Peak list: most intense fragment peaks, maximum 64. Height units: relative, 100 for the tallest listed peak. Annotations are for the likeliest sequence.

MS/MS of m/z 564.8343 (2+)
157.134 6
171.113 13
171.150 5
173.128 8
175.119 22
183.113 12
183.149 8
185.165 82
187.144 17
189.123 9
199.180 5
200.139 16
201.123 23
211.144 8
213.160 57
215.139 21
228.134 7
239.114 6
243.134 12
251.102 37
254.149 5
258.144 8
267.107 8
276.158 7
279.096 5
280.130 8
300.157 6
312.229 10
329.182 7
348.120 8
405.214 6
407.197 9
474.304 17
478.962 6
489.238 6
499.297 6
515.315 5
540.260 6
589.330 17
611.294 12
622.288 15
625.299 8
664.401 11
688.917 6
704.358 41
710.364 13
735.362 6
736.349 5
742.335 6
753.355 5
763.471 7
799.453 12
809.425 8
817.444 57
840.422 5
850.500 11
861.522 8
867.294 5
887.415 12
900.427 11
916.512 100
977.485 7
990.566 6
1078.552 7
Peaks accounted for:
916.512: y8
185.165: a2
213.160: b2
817.444: y7
704.358: y6
201.123: internal-SL
175.119: y1
589.330: y5
474.304: y4
183.113: internal-SL-H2O
312.229: b3
173.128: internal-SL-CO
Matches:
1. VIVIDDSLVR: 0.99
Calculated mass: 1127.6550 Da; Mass error: -0.9 ppm; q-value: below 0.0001; Neutral mass: 1127.654 Da

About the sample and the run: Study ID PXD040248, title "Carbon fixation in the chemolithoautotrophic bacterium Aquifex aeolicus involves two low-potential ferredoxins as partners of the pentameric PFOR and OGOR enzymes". The sample under study is from Aquifex aeolicus. Sample details: strain: VF5; material: cells; medium: SME mineral medium with thiosulfate under H2/CO2; time: late exponential phase; extract: total protein extract (5% SDS), S-Trap digestion. Proteolysis was carried out with trypsin. Recorded with HCD fragmentation (instrument: Q Exactive).